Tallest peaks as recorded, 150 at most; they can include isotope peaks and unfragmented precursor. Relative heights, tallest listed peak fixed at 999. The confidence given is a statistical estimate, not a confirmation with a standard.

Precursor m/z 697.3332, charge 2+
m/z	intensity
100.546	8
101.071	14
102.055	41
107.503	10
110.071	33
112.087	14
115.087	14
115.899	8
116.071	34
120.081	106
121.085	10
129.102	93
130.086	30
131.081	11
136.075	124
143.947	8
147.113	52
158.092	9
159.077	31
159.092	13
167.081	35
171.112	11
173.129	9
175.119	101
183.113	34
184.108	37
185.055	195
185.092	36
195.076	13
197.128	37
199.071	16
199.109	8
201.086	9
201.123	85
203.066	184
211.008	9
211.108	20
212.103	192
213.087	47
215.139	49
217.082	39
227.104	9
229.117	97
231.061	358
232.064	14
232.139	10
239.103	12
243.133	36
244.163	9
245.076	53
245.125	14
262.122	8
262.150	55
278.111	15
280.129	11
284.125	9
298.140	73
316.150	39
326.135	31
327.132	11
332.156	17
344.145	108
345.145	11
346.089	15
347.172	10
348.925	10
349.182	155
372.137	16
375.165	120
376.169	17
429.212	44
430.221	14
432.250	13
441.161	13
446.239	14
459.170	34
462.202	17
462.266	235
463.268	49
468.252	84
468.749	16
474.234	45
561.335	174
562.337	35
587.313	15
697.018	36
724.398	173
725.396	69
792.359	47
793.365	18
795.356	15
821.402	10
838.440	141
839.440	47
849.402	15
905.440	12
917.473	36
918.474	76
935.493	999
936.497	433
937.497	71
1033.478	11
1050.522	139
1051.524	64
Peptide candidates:
1) DDLDPNYVLSSR - confident, 99%
Elemental formula: C59H92N16O23
Precursor mass error: -0.2 ppm
Neutral mass: 1392.652 Da
Order taken from the database: none
Matched peaks: 935.493 y(8), 936.497 y(8) 13C, 231.061 b(2), 462.266 y(4), 212.103 internal-PN, 203.066 a(2), 561.335 y(5), 724.398 y(6), 349.182 y(3), 838.440 y(7), 1050.522 y(9), 136.075 imm(Y), 375.165 internal-PNY, 344.145 b(3), 175.119 y(1), 229.117 internal-DL, 201.123 internal-LS, 468.252 y(8) 2+, 918.474 y(8)-NH3, 937.497 y(8) 13C2, 725.396 y(6) 13C, 1051.524 y(9) 13C, 262.150 y(2), 463.268 y(4) 13C, 213.087 internal-DP, 839.440 y(7) 13C, 474.234 internal-PNYV, 316.150 a(3), 184.108 internal-PN-CO, 185.092 internal-DP-CO, 562.337 y(5) 13C, 459.170 b(4), 183.113 internal-LS-H2O, 326.135 b(3)-H2O, 376.169 internal-PNY 13C, 332.156 y(3)-NH3, 278.111 internal-NY, 587.313 internal-PNYVL, 112.087 imm(R-NH3), 245.125 y(2)-NH3, 232.064 b(2) 13C, 441.161 b(4)-H2O, 345.145 b(3) 13C, 327.132 internal-DPN, 173.129 internal-LS-CO, 158.092 y(1)-NH3

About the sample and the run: Sampled organism(s): Homo sapiens. The sample: run type: fraction series; material: post-mortem brain tissue; clinical group: dementia; fraction: ERLIC fraction 18. Frag. method: HCD.